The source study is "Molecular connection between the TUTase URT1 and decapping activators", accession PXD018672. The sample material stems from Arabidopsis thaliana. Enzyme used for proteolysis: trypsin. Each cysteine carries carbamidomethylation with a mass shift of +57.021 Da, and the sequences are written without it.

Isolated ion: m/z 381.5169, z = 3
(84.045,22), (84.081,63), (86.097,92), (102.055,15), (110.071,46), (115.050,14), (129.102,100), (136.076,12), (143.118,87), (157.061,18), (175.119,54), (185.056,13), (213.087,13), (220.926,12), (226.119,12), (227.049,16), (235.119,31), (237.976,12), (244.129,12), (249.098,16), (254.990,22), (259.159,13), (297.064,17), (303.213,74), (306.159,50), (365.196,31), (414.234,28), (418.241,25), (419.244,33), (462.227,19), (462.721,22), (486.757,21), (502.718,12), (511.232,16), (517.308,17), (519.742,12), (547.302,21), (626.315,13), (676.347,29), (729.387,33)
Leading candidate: SNQHEQLMR
Est. probability: 99%
Modifications: none; Theoretical neutral mass: 1141.5298 Da; Explained intensity: 36%; Cleavages seen: 5 of 8; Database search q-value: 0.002; Precursor neutral mass: 1141.529 Da
Ion assignments: 84.045 [immonium E-18] | 86.097 [immonium L/I] | 102.055 [immonium E] | 110.071 [immonium H] | 175.119 [y1] | 185.056 [b2-17] | 306.159 [y2] | 419.244 [y3] | 462.227 [y7-18^2] | 462.721 [y7-17^2] | 519.742 [y8-17^2] | 547.302 [y4] | 676.347 [y5]